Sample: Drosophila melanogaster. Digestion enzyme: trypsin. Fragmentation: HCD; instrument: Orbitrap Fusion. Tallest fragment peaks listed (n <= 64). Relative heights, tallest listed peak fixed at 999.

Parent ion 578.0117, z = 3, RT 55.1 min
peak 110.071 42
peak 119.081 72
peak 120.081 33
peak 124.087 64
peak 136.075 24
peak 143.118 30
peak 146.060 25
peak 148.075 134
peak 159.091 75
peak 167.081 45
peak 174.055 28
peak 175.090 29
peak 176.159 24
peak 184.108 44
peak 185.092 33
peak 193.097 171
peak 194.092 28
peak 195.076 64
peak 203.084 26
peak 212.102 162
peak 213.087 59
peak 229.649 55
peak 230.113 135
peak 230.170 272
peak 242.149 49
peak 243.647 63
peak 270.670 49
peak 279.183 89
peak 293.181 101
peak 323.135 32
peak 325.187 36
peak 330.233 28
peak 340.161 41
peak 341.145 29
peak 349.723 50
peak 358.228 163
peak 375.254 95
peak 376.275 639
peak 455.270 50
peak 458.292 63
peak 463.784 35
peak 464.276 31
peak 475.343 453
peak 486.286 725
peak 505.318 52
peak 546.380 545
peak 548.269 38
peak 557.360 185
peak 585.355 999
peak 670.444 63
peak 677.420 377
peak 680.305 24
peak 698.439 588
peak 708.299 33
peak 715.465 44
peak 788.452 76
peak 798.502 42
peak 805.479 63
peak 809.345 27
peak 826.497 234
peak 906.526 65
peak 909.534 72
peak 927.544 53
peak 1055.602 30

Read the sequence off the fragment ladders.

With a charge of 3+, the precursor at m/z 578.0117 amounts to 1731.013 Da as a neutral molecule.

y series | from C-terminus | start H2O + H+ (19.018):
y1 376.275: +357.257 = K(+229.16)
y2 475.343: +99.068 = V
y3 546.380: +71.037 = A
y4 677.420: +131.040 = M
y5 805.479: +128.059 = Q
y6 906.526: +101.047 = T
Whole peptide (MH+) minus the last y ion: 825.49 = a gap that this step does not resolve

We read the b series from the N-terminus, starting from a proton (1.007):
b1 358.228: +357.221 = Q with the terminal +229.16
b2 486.286: +128.058 = Q
b3 585.355: +99.069 = V
b4 698.439: +113.084 = L/I
b5 826.497: +128.058 = Q
b6 927.544: +101.047 = T
b7 1055.602: +128.058 = Q

The sequence assigned to this spectrum is [TMT6plex]-QQVIQTQMAVK[TMT6plex], and its computed mass is 1731.012 Da. The ladders do not distinguish L from I.

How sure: almost certain
Peak assignments:
b3+ 585.355
b2+ 486.286
y1+ 376.275
b4+ 698.439
y3+ 546.380
y2+ 475.343
y4+ 677.420
whole tag 230.170
b5+ 826.497
a3+ 557.360
b1+ 358.228
QT-H2O internal 212.102
QT internal 230.113
y5-NH3+ 788.452
b6-H2O+ 909.534
y6+ 906.526
a4+ 670.444
y5+ 805.479
a2+ 458.292
b6+ 927.544
IQ internal 242.149
a5+ 798.502
b7+ 1055.602
MA-CO internal 175.090
a1+ 330.233
MA internal 203.084